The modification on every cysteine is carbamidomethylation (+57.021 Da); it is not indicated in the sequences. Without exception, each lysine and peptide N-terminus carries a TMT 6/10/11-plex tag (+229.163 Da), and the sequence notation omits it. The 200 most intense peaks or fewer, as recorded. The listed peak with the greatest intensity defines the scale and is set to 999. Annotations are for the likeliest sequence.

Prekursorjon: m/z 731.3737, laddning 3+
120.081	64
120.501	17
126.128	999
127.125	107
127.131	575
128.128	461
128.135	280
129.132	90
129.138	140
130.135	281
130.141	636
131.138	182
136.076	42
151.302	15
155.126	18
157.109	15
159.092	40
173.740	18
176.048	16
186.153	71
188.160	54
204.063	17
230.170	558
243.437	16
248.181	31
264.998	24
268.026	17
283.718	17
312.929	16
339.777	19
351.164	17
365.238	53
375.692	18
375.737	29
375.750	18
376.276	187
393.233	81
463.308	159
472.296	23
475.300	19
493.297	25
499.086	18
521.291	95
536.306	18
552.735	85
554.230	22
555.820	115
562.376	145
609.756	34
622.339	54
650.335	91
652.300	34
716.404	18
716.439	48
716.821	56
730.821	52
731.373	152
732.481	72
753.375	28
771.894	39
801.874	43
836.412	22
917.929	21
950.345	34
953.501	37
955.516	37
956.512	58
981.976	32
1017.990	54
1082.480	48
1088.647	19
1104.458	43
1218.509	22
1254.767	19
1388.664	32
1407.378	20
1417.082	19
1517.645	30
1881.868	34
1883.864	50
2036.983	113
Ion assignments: reporter (126.128) | reporter (127.125) | reporter (127.131) | reporter (128.128) | reporter (128.135) | reporter (129.132) | reporter (129.138) | reporter (130.135) | reporter (130.141) | reporter (131.138) | Imm-Y (136.076) | Imm-W (159.092) | whole tag (230.170) | a1 (365.238) | y1 (376.276) | b1 (393.233) | y2 (463.308) | a2 (493.297) | b2 (521.291) | y3 (562.376) | a3 (622.339) | b3 (650.335) | precursor+++ (731.373) | y11++ (771.894) | b4 (836.412) | y8 (1088.647) | b6 (1104.458) | b7 (1218.509) | b10 (1517.645)
Putative peptide: YQEWMDNLEGIVSK and a sodium ion in place of a proton (+21.982 Da), position not fixed by the fragments (confidence 90%)

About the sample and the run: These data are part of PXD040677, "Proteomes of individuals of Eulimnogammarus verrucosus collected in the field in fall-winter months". Sample conditions: organism: Eulimnogammarus verrucosus; material: whole body; setting: lake littoral, field collected. Peptides were generated by digestion with trypsin. The measurements were made on Q Exactive HF. Peaks come from MaxQuant's processed lists, in which most multiply charged fragments are given as 1+.